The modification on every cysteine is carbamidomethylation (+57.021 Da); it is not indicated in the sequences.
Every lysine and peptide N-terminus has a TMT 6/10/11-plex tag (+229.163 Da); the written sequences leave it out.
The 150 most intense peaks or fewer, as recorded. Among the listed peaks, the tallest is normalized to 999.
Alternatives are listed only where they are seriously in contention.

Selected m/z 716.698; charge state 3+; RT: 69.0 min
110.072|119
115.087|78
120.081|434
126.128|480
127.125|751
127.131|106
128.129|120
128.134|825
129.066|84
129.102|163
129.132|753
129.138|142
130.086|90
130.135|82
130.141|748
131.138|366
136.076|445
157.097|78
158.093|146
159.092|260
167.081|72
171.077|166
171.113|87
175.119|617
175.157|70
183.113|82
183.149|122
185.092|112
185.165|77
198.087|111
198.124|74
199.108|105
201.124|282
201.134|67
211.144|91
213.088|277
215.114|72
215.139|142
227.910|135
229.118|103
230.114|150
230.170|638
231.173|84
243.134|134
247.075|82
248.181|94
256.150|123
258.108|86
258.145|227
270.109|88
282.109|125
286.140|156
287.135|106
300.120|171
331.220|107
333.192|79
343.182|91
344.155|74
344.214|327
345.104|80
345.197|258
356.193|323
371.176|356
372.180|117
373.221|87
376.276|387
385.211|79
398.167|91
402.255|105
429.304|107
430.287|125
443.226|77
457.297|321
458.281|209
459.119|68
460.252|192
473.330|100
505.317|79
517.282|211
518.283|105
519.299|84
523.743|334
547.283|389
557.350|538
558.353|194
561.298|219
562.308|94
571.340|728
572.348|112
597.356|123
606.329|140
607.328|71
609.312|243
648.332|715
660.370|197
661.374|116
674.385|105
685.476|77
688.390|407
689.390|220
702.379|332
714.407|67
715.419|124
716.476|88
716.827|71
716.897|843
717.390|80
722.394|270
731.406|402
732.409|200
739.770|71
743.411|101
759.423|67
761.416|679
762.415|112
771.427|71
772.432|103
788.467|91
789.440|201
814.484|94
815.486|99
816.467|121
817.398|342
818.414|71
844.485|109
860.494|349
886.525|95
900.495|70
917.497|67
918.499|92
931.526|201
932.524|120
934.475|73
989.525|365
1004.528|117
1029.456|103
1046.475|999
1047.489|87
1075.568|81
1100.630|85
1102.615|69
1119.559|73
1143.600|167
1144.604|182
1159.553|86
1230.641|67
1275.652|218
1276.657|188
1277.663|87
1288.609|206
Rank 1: NINMDNDLEVLTSSPTR
How sure: 99%
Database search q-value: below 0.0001; Organism: Homo sapiens; Observed mass: 2147.072 Da
Matched peaks: 126.13: reporter, 127.13: reporter, 127.13: reporter, 128.13: reporter, 128.13: reporter, 129.13: reporter, 129.14: reporter, 130.14: reporter, 130.14: reporter, 131.14: reporter, 158.09: y1-NH3, 175.12: y1, 230.17: intact tag, 231.17: intact tag iso1, 286.14: int(SPT), 344.21: b1, 345.10: int(DND), 356.19: y3-NH3, 373.22: y3, 429.30: a2, 443.23: y4-NH3, 457.30: b2, 460.25: y4, 547.28: y5, 571.34: b3, 572.35: b3 iso1, 648.33: y6, 674.39: a4, 702.38: b4, 743.41: y7-H2O, 761.42: y7, 762.42: y7 iso1, 817.40: b5, 860.49: y8, 989.53: y9, 1029.46: b7-NH3, 1046.48: b7, 1102.62: y10, 1159.55: b8, 1288.61: b9

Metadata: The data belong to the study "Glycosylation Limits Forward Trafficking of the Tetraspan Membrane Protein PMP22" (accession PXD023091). Sampled organism(s): Homo sapiens. Sample conditions: strain: HEK293; material: cell lysate; treatment: anti-myc co-immunoprecipitation (PMP22 bait); extract: anti-myc immunoprecipitate; method: TMT 6-plex, MudPIT LC-MS/MS. Digestion: trypsin. MS2 fragmentation method: HCD.